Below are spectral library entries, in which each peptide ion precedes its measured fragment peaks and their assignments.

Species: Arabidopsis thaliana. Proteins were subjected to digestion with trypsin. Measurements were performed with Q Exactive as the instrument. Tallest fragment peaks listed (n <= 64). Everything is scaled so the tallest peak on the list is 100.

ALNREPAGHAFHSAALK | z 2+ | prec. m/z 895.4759
147.11 | 2.5 y1
163.65 | 2.0
170.98 | 2.2
175.12 | 4.5
181.51 | 1.9
182.92 | 2.4
188.46 | 2.2
199.79 | 2.1
284.55 | 2.7
331.24 | 3.5 y3
367.17 | 5.4 int. HSAA
385.04 | 3.3
402.27 | 11.0 y4
416.71 | 3.1
455.27 | 3.6 b4
489.30 | 15.0 y5
497.32 | 3.5
509.26 | 8.0 b10 2+
529.18 | 4.3
582.80 | 5.2 b11 2+
584.31 | 9.8 b5
626.36 | 6.2 y6
637.33 | 15.8
651.33 | 11.7 b12 2+
665.81 | 11.5
685.84 | 11.0 b13-H2O 2+
694.84 | 15.3 b13 2+
706.32 | 5.6
716.37 | 6.5
721.36 | 37.0 b14-H2O 2+
730.36 | 38.5 b14 2+
751.89 | 13.7
756.88 | 4.6 b15-H2O 2+
765.88 | 100.0 b15 2+
779.34 | 4.5
793.34 | 6.9
808.92 | 12.7
822.42 | 60.4 b16 2+
831.43 | 17.7
844.46 | 6.1 y8
886.47 | 64.5 p-H2O 2+
946.49 | 9.9 b9
964.43 | 4.9
1022.46 | 8.2
1109.48 | 6.4
1136.60 | 6.6 a11
1164.59 | 14.9 b11
1206.64 | 9.6 y12
1295.06 | 4.2
1467.63 | 4.2
1496.63 | 4.4
Estimated confidence: very strong

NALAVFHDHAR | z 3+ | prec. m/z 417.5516
141.07 | 15.2
143.12 | 13.2 int. AV-CO
147.11 | 2.7
157.13 | 14.6 int. AL-CO
158.09 | 45.7 a2
166.06 | 2.8
171.11 | 6.1 int. AV
175.12 | 20.0 y1
185.13 | 21.4 int. AL
186.09 | 18.0 b2
195.11 | 8.1
199.11 | 3.3
213.12 | 4.1
219.15 | 2.7
227.10 | 3.2
237.12 | 14.2
240.13 | 6.7
246.16 | 8.6 y2
253.09 | 8.2 int. HD
254.15 | 3.4
256.17 | 6.4 int. ALA
257.14 | 5.8 int. FH-CO
261.63 | 3.8
265.12 | 14.1
266.15 | 7.1
268.11 | 3.3
282.15 | 4.0 b3-NH3
284.20 | 4.3 int. LAV
285.13 | 12.3 int. FH
288.20 | 2.4
299.17 | 8.4 b3
309.15 | 5.0 y5-H2O 2+
312.66 | 3.8
318.15 | 58.5 y5 2+
324.13 | 2.4
366.19 | 4.0 y3-NH3
382.87 | 7.1
383.22 | 51.7 y3
391.69 | 82.1 y6 2+
400.16 | 4.6 int. FHD
406.20 | 15.1
406.53 | 5.4
427.24 | 2.6
435.22 | 4.5
441.22 | 40.2 y7 2+
449.84 | 2.5
467.74 | 6.1 y8-H2O 2+
476.74 | 100.0 y8 2+
481.22 | 4.0 y4-NH3
498.24 | 49.7 y4
498.34 | 24.6
509.25 | 4.7
527.26 | 11.3
533.28 | 33.6 y9 2+
568.80 | 7.0 y10 2+
570.27 | 4.0
635.30 | 51.9 y5
782.37 | 59.5 y6
792.36 | 5.9
881.44 | 14.1 y7
891.43 | 7.9
952.47 | 7.2 y8
962.46 | 11.0
1087.54 | 3.3
Estimated confidence: very strong

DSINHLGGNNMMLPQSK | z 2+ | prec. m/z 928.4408
147.11 | 3.8 y1
173.09 | 3.5
175.12 | 2.8
201.09 | 3.8
203.07 | 3.2 b2
226.12 | 15.0 int. PQ
234.14 | 12.5 y2
244.09 | 3.2
251.15 | 2.9 int. HL
252.11 | 4.8 int. NH
298.14 | 3.0 b3-H2O
313.15 | 9.3 int. PQS
345.18 | 3.8 y3-NH3
357.18 | 2.5
363.21 | 2.6
365.19 | 2.7 int. INH
372.18 | 2.5
392.20 | 3.7
420.20 | 3.1
424.22 | 4.2
441.25 | 8.2 y4-H2O
444.17 | 4.5
459.26 | 100.0 y4
503.22 | 2.8 b10-NH3 2+
511.74 | 3.9 b10 2+
529.27 | 3.0
533.28 | 3.4
539.26 | 14.1 a5
549.24 | 4.5 b5-H2O
557.25 | 4.1
567.25 | 24.2 b5
572.34 | 14.1 y5
652.34 | 8.3 a6
663.30 | 3.0 b6-NH3
680.34 | 17.8 b6
696.34 | 6.1
713.85 | 16.8 y13 2+
737.36 | 5.1 b7
745.35 | 3.4
765.35 | 35.3
770.86 | 6.9 y14 2+
815.36 | 3.0
834.42 | 3.6 y7
855.36 | 3.3
863.36 | 3.5
880.38 | 15.9
919.93 | 27.2 p-NH3 2+
1008.43 | 9.5
1022.46 | 8.0 b10
1083.48 | 3.6
1105.50 | 3.4
1113.53 | 15.8
1153.51 | 13.2 b11
1159.51 | 3.6 y11-NH3
1176.55 | 41.7 y11
1218.55 | 3.1
1252.59 | 16.5
1284.55 | 30.7 b12
1289.63 | 17.5 y12
1335.62 | 10.1
1369.64 | 10.8 a13
1379.61 | 12.5 b13-H2O
1397.63 | 65.3 b13
1530.71 | 14.3
Estimated confidence: very strong

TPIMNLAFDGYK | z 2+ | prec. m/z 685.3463
147.11 | 16.3 y1
159.09 | 5.8
169.13 | 5.7
171.11 | 21.8 a2
173.06 | 6.1
175.12 | 15.5
183.15 | 22.2
185.16 | 10.0
199.11 | 24.3 b2
199.18 | 7.8
201.12 | 16.9
204.13 | 8.1
211.14 | 15.2
214.64 | 12.8
225.10 | 13.9
233.16 | 8.7
235.11 | 6.5
286.14 | 51.6
294.18 | 11.9 b3-H2O
297.16 | 11.2
299.17 | 11.4 int. NLA
310.17 | 8.4 y2
312.19 | 19.7 b3
315.17 | 11.1
359.17 | 7.4 int. IMN
367.20 | 17.1 y3
371.23 | 6.8
380.20 | 5.7
386.20 | 6.7
399.22 | 31.9
439.79 | 5.8
456.22 | 6.7
466.23 | 14.9
483.26 | 6.7
484.31 | 9.4
507.80 | 6.7
532.25 | 10.1
541.26 | 15.1
579.31 | 14.6
629.29 | 16.3 y5
634.82 | 18.7 y11 2+
649.35 | 18.2
676.37 | 38.9
700.33 | 30.4 y6
730.45 | 11.9
742.39 | 21.0
746.41 | 9.1
789.45 | 10.7
801.48 | 19.7
824.41 | 20.3
859.49 | 100.0
871.42 | 35.0
927.44 | 42.7
955.44 | 9.6
972.57 | 29.3
984.50 | 32.9
1017.56 | 13.6
1058.50 | 85.5 y9
1085.65 | 15.6
1133.63 | 11.1
1144.66 | 24.2
1170.57 | 34.6
1231.70 | 24.6
1278.19 | 12.0
Estimated confidence: very strong

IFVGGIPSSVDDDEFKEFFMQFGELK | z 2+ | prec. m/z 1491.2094
147.11 | 2.7 y1
159.09 | 4.0
175.12 | 6.5
183.15 | 2.9 int. IP-CO
199.11 | 1.8
211.14 | 4.6 int. IP
214.12 | 3.1 int. VGG
219.15 | 2.5
226.12 | 2.6
228.13 | 4.0 int. GGI
233.16 | 5.5 a2
260.20 | 2.7 y2
261.16 | 11.8 b2
263.14 | 2.1
289.16 | 1.8
299.20 | 5.0
310.11 | 1.8
327.20 | 4.6 int. VGGI
329.22 | 5.2
341.22 | 3.7
360.23 | 3.9 b3
361.19 | 4.8 int. FVGG
375.20 | 6.4
395.26 | 2.7
399.22 | 2.3
428.29 | 4.6
429.25 | 3.5
446.27 | 17.2
458.29 | 2.3
465.08 | 2.7
471.23 | 2.2
474.27 | 18.7 b5
486.21 | 3.9 int. PSSVD
488.28 | 9.7
542.33 | 5.4
554.29 | 4.4
559.36 | 21.0 a6
587.35 | 7.8 b6
593.33 | 10.2 y5
601.24 | 5.2
704.36 | 2.9 y6-NH3
716.27 | 3.5
721.38 | 4.6 y6
834.45 | 2.9
852.42 | 7.3 y7
858.47 | 2.9 b9
999.49 | 7.9 y8
1121.55 | 4.1
1146.55 | 5.5 y9
1163.53 | 4.2
1188.53 | 11.6
1198.03 | 100.0 y20 2+
1220.60 | 2.9
1238.59 | 3.4
1275.60 | 9.4 y10
1283.57 | 3.6
1311.60 | 20.4 y23 2+
1361.65 | 6.7
1396.60 | 3.8
1498.67 | 13.6
1550.75 | 9.0 y12
1794.83 | 12.7 y14
2024.87 | 13.4 y16
2395.06 | 89.0 y20
Estimated confidence: very strong